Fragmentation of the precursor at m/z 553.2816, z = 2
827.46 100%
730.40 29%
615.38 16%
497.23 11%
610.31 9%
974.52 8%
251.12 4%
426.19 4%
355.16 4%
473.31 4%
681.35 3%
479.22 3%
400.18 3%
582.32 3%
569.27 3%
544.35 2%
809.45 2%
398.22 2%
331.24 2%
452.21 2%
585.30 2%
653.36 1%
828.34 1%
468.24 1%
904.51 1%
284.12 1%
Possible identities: {"MFPDAAAAIAK": "secure, 99%"}
Molecular formula: C50H80N12O14S
Calculated monoisotopic mass: 1104.5638 Da
Error: -13.7 ppm
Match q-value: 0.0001
Protein: RNA-binding protein VTS1 (PDIGIT_LOCUS12148, A0A9W4UN38)
Residues: 213-223
Stretches of unproven order: I9-K11
Peak assignments: 827.46 y9; 730.40 y8; 615.38 y7; 497.23 int PDAAAA; 974.52 y10; 251.12 a2; 426.19 int PDAAA; 355.16 int PDAA; 473.31 y5; 544.35 y6; 809.45 y9-H2O; 331.24 y3; 284.12 int PDA

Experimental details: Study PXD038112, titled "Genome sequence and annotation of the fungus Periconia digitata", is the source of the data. The sample was prepared from Periconia digitata. The digest was prepared with trypsin. Acquired on timsTOF Pro.